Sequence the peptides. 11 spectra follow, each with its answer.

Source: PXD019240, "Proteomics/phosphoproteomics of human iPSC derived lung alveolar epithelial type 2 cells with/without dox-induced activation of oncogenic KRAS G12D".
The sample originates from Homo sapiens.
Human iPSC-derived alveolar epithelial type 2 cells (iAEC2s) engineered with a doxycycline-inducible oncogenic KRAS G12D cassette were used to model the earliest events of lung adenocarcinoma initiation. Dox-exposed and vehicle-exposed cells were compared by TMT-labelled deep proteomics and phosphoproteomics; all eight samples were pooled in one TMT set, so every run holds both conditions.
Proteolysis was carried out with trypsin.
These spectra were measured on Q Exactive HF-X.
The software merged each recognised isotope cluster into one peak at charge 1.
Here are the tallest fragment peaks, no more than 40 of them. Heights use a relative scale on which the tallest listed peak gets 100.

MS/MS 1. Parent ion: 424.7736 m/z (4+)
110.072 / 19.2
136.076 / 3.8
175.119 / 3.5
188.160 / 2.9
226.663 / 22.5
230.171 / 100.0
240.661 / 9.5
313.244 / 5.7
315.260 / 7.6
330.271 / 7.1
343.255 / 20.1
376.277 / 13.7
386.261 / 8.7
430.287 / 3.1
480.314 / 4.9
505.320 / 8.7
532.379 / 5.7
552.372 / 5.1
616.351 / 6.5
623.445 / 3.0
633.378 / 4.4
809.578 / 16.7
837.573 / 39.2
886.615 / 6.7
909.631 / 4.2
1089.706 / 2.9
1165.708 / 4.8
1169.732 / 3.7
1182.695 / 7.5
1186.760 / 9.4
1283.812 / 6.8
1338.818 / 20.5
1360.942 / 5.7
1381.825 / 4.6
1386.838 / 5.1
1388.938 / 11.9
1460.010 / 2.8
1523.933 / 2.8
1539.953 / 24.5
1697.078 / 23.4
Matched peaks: 376.277 = y1 +K[TMT6plex]; 532.379 = y2 +R; 430.287 = b2 +[TMT6plex]-VT; 886.615 = b4 +VK[TMT6plex]; 136.076 = imm. Y; 230.171 = cleaved tag
Match: [TMT6plex]-VTVK[TMT6plex]YDRK[TMT6plex]
ID confidence: good

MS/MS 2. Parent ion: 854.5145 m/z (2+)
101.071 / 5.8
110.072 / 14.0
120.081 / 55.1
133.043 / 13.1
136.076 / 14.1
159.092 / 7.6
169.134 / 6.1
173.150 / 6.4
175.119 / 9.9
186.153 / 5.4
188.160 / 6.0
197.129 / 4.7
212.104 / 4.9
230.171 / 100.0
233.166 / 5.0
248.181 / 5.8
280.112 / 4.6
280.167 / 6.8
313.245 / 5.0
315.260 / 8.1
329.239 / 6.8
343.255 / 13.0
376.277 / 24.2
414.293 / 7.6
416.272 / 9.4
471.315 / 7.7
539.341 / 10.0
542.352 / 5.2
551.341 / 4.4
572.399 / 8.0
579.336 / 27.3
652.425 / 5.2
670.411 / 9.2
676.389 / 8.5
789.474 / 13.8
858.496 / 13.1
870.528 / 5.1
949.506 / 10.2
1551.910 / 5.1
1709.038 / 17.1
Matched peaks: 376.277 = y1 +K[TMT6plex]; 539.341 = y2 +Y; 652.425 = y3 +L; 343.255 = b1 +[TMT6plex]-L; 414.293 = b2 +A; 471.315 = b3 +G; 542.352 = b4 +A; 670.411 = b5 +Q; 870.528 = b7 +LS; 315.260 = a1; 101.071 = imm. Q; 136.076 = imm. Y; 159.092 = imm. W; 230.171 = cleaved tag
Match: [TMT6plex]-LAGAQLSWLYK[TMT6plex]
ID confidence: firm

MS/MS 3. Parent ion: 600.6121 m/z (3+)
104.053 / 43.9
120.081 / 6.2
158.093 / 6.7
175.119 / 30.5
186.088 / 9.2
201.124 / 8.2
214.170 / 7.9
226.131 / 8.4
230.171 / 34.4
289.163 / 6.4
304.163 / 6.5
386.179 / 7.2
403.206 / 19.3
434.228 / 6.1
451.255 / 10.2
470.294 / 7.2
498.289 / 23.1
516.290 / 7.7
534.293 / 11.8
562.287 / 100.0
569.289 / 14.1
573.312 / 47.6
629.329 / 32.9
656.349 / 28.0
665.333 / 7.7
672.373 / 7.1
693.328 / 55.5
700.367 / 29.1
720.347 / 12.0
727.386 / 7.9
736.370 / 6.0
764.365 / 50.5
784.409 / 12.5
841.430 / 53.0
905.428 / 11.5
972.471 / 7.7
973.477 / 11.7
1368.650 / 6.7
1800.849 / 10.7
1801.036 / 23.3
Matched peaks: 175.119 = y1 +R; 289.163 = y2 +N; 403.206 = y3 +N; 516.290 = y4 +I; 573.312 = y5 +G; 720.347 = y6 +M[Oxidation]; 905.428 = y9 +GGA; 434.228 = b2 +[TMT6plex]-M[Oxidation]G; 562.287 = b3 +Q; 693.328 = b4 +M; 764.365 = b5 +A; 158.093 = y1-NH3; 386.179 = y3-NH3; 656.349 = y6-CH4SO; 727.386 = y7-CH4SO; 784.409 = y8-CH4SO; 841.430 = y9-CH4SO; 972.471 = y10-CH4SO; 498.289 = b3-CH4SO; 629.329 = b4-CH4SO; 700.367 = b5-CH4SO; 534.293 = a3; 665.333 = a4; 736.370 = a5; 186.088 = internal GQ; 104.053 = imm. M; 230.171 = cleaved tag
Match: [TMT6plex]-M[Oxidation]GQMAMGGAM[Oxidation]GINNR
ID confidence: firm

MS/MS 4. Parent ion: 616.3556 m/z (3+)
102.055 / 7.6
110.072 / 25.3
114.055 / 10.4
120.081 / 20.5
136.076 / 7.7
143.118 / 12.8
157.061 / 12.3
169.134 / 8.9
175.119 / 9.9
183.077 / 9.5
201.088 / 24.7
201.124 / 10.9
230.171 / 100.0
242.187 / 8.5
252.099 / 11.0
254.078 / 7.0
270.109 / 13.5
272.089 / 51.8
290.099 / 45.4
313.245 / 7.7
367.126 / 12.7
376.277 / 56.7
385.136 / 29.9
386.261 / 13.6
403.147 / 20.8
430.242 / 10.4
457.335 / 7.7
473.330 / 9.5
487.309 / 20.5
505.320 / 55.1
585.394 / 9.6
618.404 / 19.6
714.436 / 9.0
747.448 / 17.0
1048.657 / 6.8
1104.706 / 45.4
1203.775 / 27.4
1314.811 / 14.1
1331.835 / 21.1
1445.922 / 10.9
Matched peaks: 376.277 = y1 +K[TMT6plex]; 505.320 = y2 +E; 618.404 = y3 +L; 747.448 = y4 +E; 1104.706 = y5 +K[TMT6plex]; 1203.775 = y6 +V; 1331.835 = y7 +Q; 114.055 = b1 +[Acetyl]-A; 201.088 = b2 +S; 403.147 = b4 +SD; 487.309 = y2-H2O; 1314.811 = y7-NH3; 183.077 = b2-H2O; 270.109 = b3-H2O; 385.136 = b4-H2O; 272.089 = internal SSD-H2O; 290.099 = internal SSD; 457.335 = internal VK[TMT6plex]; 585.394 = internal QVK[TMT6plex]; 714.436 = internal QVK[TMT6plex]E; 102.055 = imm. E; 230.171 = cleaved tag
Match: [Acetyl]-ASSDIQVK[TMT6plex]ELEK[TMT6plex]
ID confidence: firm

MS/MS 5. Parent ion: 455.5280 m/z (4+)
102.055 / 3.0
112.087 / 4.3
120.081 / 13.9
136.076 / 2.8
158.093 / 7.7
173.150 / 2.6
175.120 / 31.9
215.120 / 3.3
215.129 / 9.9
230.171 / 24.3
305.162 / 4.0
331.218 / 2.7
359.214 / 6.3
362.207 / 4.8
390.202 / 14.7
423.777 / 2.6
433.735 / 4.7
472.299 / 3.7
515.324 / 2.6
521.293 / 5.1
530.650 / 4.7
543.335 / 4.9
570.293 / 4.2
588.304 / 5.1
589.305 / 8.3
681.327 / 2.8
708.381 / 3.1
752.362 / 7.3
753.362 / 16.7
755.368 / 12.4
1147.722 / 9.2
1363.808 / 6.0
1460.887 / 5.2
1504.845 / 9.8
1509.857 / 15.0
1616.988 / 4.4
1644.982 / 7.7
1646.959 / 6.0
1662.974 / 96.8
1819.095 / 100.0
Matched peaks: 175.120 = y1 +R; 331.218 = y3++ +K[TMT6plex]E; 1147.722 = y5 +K[TMT6plex]E; 1460.887 = y8 +IAE; 359.214 = b1 +[TMT6plex]-E; 472.299 = b2 +I; 543.335 = b3 +A; 515.324 = b5++ +EK[TMT6plex]; 1644.982 = b8 +EK[TMT6plex]E; 158.093 = y1-NH3; 1616.988 = a8; 1819.095 = p; 102.055 = imm. E; 112.087 = imm. R-NH3; 230.171 = cleaved tag
Match: [TMT6plex]-EIAEK[TMT6plex]EK[TMT6plex]ER
ID confidence: firm

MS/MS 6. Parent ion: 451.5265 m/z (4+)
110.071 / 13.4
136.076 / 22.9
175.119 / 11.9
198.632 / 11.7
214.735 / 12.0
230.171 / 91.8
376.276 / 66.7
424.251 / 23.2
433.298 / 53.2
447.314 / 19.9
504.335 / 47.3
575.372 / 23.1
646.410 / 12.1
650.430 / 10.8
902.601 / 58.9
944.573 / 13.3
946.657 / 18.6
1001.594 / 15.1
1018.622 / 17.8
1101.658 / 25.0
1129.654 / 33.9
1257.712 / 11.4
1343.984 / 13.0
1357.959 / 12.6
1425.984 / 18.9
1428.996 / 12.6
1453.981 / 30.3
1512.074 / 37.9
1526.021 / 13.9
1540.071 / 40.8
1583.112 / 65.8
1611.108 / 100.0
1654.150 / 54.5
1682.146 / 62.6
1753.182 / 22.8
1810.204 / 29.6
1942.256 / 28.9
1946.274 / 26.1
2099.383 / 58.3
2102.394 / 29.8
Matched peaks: 376.276 = y1 +K[TMT6plex]; 433.298 = y2 +G; 424.251 = b2 +[TMT6plex]-GH; 944.573 = b4 +YK[TMT6plex]; 1001.594 = b5 +G; 1129.654 = b6 +Q; 1257.712 = b7 +Q; 1101.658 = a6; 110.071 = imm. H; 136.076 = imm. Y; 230.171 = cleaved tag
Match: [TMT6plex]-GHYK[TMT6plex]GQQIGK[TMT6plex]
ID confidence: firm

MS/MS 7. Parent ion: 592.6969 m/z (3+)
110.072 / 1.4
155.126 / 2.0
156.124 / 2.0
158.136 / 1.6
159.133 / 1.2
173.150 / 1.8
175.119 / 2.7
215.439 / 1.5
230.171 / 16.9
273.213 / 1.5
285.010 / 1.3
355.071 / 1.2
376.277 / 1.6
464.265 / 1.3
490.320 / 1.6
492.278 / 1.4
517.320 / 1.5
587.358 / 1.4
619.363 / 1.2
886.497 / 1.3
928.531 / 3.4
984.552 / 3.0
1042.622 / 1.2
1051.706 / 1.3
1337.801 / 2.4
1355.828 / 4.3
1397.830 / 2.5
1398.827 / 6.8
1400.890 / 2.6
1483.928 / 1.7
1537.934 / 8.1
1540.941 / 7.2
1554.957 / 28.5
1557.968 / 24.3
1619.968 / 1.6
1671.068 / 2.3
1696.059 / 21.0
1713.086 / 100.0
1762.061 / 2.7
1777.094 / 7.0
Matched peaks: 376.277 = y1 +K[TMT6plex]; 490.320 = y2 +N; 619.363 = y3 +E; 1042.622 = y7; 230.171 = cleaved tag
Match: [TMT6plex]-M[Oxidation]K[TMT6plex]LPGRENK[TMT6plex]
ID confidence: good

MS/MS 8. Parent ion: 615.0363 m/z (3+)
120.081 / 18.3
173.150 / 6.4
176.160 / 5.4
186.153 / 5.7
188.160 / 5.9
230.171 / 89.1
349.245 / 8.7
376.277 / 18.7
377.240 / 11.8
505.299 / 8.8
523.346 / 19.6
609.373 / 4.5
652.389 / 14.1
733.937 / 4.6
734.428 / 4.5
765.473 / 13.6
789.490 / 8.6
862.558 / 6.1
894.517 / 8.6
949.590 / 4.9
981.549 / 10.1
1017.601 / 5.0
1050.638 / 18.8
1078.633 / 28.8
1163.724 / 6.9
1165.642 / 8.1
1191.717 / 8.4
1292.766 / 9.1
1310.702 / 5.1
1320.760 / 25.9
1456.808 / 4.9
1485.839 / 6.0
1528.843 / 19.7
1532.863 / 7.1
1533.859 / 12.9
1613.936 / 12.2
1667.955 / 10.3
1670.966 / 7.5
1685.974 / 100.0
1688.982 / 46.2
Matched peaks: 376.277 = y1 +K[TMT6plex]; 523.346 = y2 +F; 652.389 = y3 +E; 765.473 = y4 +L; 894.517 = y5 +E; 981.549 = y6 +S; 733.937 = y8++ +QK[TMT6plex]; 377.240 = b1 +[TMT6plex]-F; 505.299 = b2 +Q; 862.558 = b3 +K[TMT6plex]; 949.590 = b4 +S; 1078.633 = b5 +E; 1191.717 = b6 +L; 1320.760 = b7 +E; 349.245 = a1; 1050.638 = a5; 1163.724 = a6; 1292.766 = a7; 120.081 = imm. F; 230.171 = cleaved tag
Match: [TMT6plex]-FQK[TMT6plex]SELEFK[TMT6plex]
ID confidence: firm

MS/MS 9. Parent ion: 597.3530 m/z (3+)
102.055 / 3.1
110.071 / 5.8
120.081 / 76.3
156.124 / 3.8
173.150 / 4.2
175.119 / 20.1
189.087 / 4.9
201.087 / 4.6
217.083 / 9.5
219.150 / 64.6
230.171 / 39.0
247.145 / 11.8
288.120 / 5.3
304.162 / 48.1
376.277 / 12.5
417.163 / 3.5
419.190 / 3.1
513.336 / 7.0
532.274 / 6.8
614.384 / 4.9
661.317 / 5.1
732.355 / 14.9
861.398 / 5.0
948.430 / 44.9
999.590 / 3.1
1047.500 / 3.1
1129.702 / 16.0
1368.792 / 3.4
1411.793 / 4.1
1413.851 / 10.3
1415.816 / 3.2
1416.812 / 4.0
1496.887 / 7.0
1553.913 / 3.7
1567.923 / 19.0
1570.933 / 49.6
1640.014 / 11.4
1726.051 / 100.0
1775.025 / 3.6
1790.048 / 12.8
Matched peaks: 376.277 = y1 +K[TMT6plex]; 513.336 = y2 +H; 614.384 = y3 +T; 1413.851 = y8; 999.590 = b5-CH4SO; 1790.048 = p; 102.055 = imm. E; 110.071 = imm. H; 230.171 = cleaved tag
Match: [TMT6plex]-M[Oxidation]AEEK[TMT6plex]LTHK[TMT6plex]
ID confidence: good

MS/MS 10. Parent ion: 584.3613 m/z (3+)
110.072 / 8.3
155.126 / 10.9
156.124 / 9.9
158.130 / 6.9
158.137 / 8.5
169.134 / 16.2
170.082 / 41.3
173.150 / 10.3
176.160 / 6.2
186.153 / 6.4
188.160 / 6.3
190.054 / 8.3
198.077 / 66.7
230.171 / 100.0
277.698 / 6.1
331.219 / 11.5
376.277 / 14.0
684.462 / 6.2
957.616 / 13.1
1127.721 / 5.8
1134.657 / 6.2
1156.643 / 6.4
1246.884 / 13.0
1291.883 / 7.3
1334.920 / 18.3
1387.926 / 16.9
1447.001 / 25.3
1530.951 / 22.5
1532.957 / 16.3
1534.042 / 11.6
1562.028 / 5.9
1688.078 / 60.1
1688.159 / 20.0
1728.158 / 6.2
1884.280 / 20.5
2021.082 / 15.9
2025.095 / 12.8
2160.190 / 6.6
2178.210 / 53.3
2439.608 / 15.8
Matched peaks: 376.277 = y1 +K[TMT6plex]; 1246.884 = y5; 1447.001 = y7 +LS; 1562.028 = y8 +D; 190.054 = b1 +[Acetyl]-M[Oxidation]; 230.171 = cleaved tag
Match: [Acetyl]-M[Oxidation]DLSGVK[TMT6plex]K[TMT6plex]K[TMT6plex]
ID confidence: good

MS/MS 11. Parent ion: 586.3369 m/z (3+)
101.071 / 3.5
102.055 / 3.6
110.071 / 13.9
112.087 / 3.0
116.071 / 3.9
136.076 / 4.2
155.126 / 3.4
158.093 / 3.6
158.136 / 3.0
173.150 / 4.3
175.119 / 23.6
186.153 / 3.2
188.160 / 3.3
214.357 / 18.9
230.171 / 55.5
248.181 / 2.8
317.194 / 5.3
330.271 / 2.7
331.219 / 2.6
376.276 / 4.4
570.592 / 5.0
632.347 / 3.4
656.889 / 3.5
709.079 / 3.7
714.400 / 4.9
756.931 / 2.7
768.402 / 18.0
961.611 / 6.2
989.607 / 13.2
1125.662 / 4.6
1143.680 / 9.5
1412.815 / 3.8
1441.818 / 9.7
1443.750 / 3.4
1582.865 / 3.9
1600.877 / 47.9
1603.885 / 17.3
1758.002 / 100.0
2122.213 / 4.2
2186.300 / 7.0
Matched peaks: 175.119 = y1 +R; 317.194 = y3 +AA; 768.402 = y8; 1125.662 = y9 +K[TMT6plex]; 331.219 = b1 +[TMT6plex]-T; 632.347 = b4 +ATE; 989.607 = b5 +K[TMT6plex]; 1143.680 = b7 +PG; 158.093 = y1-NH3; 961.611 = a5; 102.055 = imm. E; 112.087 = imm. R-NH3; 230.171 = cleaved tag
Match: [TMT6plex]-TATEK[TMT6plex]PGPAEAAR
ID confidence: firm